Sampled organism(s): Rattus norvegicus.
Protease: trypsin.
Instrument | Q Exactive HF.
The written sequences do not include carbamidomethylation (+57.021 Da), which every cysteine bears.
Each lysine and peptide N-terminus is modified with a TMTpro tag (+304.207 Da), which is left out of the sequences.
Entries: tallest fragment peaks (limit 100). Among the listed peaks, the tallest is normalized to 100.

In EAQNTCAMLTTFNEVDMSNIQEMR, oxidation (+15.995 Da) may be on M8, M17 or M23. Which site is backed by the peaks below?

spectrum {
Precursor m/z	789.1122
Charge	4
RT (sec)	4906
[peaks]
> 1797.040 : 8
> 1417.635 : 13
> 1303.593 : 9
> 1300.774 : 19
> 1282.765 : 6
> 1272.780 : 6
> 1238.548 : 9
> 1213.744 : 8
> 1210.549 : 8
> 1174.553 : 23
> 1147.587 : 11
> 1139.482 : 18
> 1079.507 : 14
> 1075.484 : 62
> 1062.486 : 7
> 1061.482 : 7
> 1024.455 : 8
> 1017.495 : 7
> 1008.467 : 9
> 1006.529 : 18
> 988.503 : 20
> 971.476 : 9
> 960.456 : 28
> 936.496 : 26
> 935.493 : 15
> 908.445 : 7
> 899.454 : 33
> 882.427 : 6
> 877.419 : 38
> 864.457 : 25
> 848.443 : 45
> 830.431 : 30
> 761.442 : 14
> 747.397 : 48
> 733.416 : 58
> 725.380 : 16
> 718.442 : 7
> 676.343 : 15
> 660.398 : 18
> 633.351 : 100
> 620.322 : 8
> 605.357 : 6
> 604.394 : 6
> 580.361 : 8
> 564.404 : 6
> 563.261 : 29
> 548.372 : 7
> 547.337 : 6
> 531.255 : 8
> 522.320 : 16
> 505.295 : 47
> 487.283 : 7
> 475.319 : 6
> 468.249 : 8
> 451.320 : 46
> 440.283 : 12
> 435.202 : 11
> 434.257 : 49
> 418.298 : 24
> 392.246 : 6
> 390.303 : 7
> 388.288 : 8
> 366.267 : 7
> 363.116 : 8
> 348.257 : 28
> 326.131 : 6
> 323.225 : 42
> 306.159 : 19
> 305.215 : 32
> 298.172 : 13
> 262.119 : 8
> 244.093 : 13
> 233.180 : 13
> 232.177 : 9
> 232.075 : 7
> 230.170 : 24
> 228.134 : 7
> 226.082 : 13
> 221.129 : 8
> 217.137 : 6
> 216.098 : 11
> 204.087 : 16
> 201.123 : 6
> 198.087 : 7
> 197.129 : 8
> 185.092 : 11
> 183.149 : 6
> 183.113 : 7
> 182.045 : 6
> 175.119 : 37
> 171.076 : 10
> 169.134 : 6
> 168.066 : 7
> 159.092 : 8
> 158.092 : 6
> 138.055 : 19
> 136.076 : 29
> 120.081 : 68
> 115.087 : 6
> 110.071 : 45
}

M17 carries the modification: EAQNTCAMLTTFNEVDM(+15.99)SNIQEMR. M17, not M23, is consistent with y2 at 306.159, y4 at 563.261 and y7 at 877.419. The evidence from y8 at 1024.455, y9 at 1139.482 and y10 at 1238.548 fits M17 and not M8.

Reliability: 99%
Fragment annotation: 120.081 immonium F; 158.092 y1-NH3; 175.119 y1; 305.215 whole tag; 306.159 y2; 363.116 internal CAM; 434.257 b1; 435.202 y3; 487.283 b2-H2O; 505.295 b2; 563.261 y4; 605.357 a3; 633.351 b3; 676.343 y5; 747.397 b4; 830.431 b5-H2O; 848.443 b5; 877.419 y7; 960.456 y8-CH4SO; 1008.467 b6; 1024.455 y8; 1062.486 b7-NH3; 1075.484 y9-CH4SO; 1079.507 b7; 1139.482 y9; 1174.553 y10-CH4SO; 1210.549 b8; 1238.548 y10; 1303.593 y11-CH4SO; 1417.635 y12-CH4SO